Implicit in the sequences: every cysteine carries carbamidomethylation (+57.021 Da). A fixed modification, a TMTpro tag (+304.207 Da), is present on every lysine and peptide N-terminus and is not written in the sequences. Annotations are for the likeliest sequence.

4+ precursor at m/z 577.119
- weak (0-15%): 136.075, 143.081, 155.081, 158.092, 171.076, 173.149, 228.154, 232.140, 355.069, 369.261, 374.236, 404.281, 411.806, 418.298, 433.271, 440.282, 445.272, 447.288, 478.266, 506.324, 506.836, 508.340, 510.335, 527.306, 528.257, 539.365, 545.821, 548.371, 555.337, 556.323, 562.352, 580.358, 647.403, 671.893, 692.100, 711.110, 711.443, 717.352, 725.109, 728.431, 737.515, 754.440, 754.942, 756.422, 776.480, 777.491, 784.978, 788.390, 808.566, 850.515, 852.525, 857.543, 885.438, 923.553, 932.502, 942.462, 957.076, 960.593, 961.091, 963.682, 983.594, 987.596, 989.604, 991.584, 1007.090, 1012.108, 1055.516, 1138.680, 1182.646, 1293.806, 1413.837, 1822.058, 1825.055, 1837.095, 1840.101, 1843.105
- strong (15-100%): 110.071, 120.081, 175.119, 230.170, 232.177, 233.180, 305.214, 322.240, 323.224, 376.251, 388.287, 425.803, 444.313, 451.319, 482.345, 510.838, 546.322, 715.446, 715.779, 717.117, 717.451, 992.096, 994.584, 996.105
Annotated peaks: y1 (451.319), y2 (580.358), y3 2+ (506.836), y6 2+ (671.893), y7 2+ (728.431), y8 2+ (784.978), b1 (737.515), b1 2+ (369.261), b2 2+ (425.803), b3 (963.682), b3 2+ (482.345), b4 2+ (539.365), b6 (1293.806), b6 2+ (647.403), y2-H2O (562.352), y4-H2O 2+ (555.337), cleaved tag (305.214)
Shortlist:
* KLINTDKEK - 90%
Theoretical neutral mass: 2304.4523 Da; Intensity explained: 18%; Bonds covered: 7 of 8; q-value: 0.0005; From protein: Protein transport protein Sec24C (SEC24C, P53992); Protein's organism: Homo sapiens; Measured neutral mass: 2304.447 Da

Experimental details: Species sampled: Homo sapiens. The enzyme used for digestion was trypsin. Acquisition: HCD on Orbitrap Exploris 480.